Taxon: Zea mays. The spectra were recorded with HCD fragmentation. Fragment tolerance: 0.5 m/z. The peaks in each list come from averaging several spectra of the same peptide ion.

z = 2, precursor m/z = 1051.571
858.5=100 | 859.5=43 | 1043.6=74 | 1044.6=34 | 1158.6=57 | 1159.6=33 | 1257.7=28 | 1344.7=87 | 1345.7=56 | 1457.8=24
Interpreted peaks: 858.5 -> y8, 1043.6 -> y10, 1158.6 -> y11, 1257.7 -> y12, 1344.7 -> y13, 1457.8 -> y14, 859.5 -> y8 13C, 1044.6 -> y10 13C, 1159.6 -> y11 13C, 1345.7 -> y13 13C
Candidate: IVDDTTISVDGKPITVVSSR
Reliability: 0.90
Modifications: none | Explained intensity: 100%